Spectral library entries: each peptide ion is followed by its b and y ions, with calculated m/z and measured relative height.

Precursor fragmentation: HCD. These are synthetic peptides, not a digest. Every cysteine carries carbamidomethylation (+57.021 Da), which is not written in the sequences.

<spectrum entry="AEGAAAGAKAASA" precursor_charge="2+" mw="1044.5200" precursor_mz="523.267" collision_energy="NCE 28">
<mz_values>177.087 201.087 248.124 258.108 319.161 329.146 359.198 399.709 400.183 423.227 435.227 447.256 471.220 478.743 487.749 518.293 528.241 575.315 599.278 646.352 717.389 727.373 788.426 798.410 845.448 869.448 956.480</mz_values>
<intensity_values>42 68 3 66 2 53 6 4 38 6 4 17 24 8 4 13 5 100 5 87 76 2 10 7 54 23 3</intensity_values>
<ann>"y2" "b2" "y3" "b3" "y4" "b4" "y9++" "b10++" "b5" "y11++" "b11++" "y5" "b6" "b12++" "y12++" "y6" "b7" "y7" "b8" "y8" "y9" "b9" "y10" "b10" "y11" "b11" "b12"</ann>
</spectrum>

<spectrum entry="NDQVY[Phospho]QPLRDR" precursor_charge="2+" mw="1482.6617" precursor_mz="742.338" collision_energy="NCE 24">
<mz_values>175.119 230.077 290.146 358.136 446.247 457.204 514.240 563.774 627.803 656.384 685.317 700.234 784.442 828.292 1027.472 1038.429 1126.541 1194.530 1309.557</mz_values>
<intensity_values>41 8 15 33 11 27 9 11 100 42 23 19 23 19 52 7 17 11 39</intensity_values>
<ann>"y1" "b2" "y2" "b3" "y3" "b4" "y7++" "y8++" "y9++" "y5" "y10++" "b5" "y6" "b6" "y7" "b8" "y8" "b9" "b10"</ann>
</spectrum>

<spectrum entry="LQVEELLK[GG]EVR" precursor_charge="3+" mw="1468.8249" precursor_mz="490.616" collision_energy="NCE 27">
<mz_values>175.119 242.150 274.187 323.188 341.218 379.730 403.230 436.272 470.261 500.793 534.308 565.314 599.304 614.848 645.368 678.878 712.388 758.452 825.472 871.536 1000.579 1129.621</mz_values>
<intensity_values>22 78 30 26 9 29 57 14 5 13 1 20 24 94 100 20 24 48 5 21 24 10</intensity_values>
<ann>"y1" "b2" "y2" "y4++" "b3" "y5++" "y3" "y6++" "b4" "y7++" "b8++" "y8++" "b5" "y9++" "y4" "y10++" "b6" "y5" "b7" "y6" "y7" "y8"</ann>
</spectrum>

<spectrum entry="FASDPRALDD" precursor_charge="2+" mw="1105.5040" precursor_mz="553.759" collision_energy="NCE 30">
<mz_values>134.045 219.113 249.072 306.145 343.677 421.172 674.326 686.347 801.374 858.447 888.406 959.443 973.474</mz_values>
<intensity_values>4 35 7 4 3 5 2 100 4 5 35 14 1</intensity_values>
<ann>"y1" "b2" "y2" "b3" "y6++" "b4" "b6" "y6" "y7" "b8" "y8" "y9" "b9"</ann>
</spectrum>